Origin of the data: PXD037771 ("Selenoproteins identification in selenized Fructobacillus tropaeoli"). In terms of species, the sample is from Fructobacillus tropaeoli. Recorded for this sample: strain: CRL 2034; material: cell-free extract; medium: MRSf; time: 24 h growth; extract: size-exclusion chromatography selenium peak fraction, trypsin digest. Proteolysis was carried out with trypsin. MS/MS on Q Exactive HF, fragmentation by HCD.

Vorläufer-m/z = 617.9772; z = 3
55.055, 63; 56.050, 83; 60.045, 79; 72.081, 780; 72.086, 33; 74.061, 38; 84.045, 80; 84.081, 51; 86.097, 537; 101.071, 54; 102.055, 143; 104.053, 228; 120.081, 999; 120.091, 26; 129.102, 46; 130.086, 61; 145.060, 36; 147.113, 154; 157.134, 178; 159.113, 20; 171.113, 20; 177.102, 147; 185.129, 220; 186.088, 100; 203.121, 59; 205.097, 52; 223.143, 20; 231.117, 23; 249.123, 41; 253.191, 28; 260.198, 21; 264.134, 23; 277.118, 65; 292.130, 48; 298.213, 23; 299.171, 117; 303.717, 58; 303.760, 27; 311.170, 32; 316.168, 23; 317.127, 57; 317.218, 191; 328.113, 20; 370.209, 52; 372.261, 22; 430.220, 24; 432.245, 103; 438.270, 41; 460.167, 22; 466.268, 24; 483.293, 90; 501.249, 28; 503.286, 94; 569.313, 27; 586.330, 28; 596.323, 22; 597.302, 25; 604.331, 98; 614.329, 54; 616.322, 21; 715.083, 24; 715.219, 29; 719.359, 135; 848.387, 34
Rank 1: LALGQMVSGFEDTADGIK (prob. 99%)
Modified residues: none | Formula: C80H130N20O28S | Mass error: +0.7 ppm | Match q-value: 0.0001 | Order not shown by the fragments: L1-A2, G4-Q5, V7-E11
Assignments:
55.055, 63 = ?; 56.050, 83 = ?; 60.045, 79 = imm(S); 72.081, 780 = imm(V); 72.086, 33 = ?; 74.061, 38 = y1^2+; 84.045, 80 = imm(E-18); 84.081, 51 = imm(K-17); 86.097, 537 = imm(L/I); 101.071, 54 = imm(Q); 102.055, 143 = imm(E); 104.053, 228 = imm(M); 120.081, 999 = imm(F); 120.091, 26 = ?; 129.102, 46 = y1-18; 130.086, 61 = y1-17; 145.060, 36 = int(SG); 147.113, 154 = y1; 157.134, 178 = a2; 159.113, 20 = y3^2+; 171.113, 20 = int(LG); 177.102, 147 = int(GF-28); 185.129, 220 = b2; 186.088, 100 = int(GQ); 203.121, 59 = int(MV-28); 205.097, 52 = int(GF); 223.143, 20 = ?; 231.117, 23 = int(MV); 249.123, 41 = int(FE-28); 253.191, 28 = ?; 260.198, 21 = y2; 264.134, 23 = ?; 277.118, 65 = int(FE); 292.130, 48 = int(SGF); 298.213, 23 = b3; 299.171, 117 = int(LGQ); 303.717, 58 = ?; 303.760, 27 = ?; 311.170, 32 = ?; 316.168, 23 = ?; 317.127, 57 = int(GQM); 317.218, 191 = y3; 328.113, 20 = ?; 370.209, 52 = int(ALGQ); 372.261, 22 = ?; 430.220, 24 = ?; 432.245, 103 = y4; 438.270, 41 = ?; 460.167, 22 = ?; 466.268, 24 = b5-17; 483.293, 90 = b5; 501.249, 28 = ?; 503.286, 94 = y5; 569.313, 27 = ?; 586.330, 28 = ?; 596.323, 22 = b6-18; 597.302, 25 = b6-17; 604.331, 98 = y6; 614.329, 54 = b6; 616.322, 21 = ?; 715.083, 24 = ?; 715.219, 29 = ?; 719.359, 135 = y7; 848.387, 34 = ?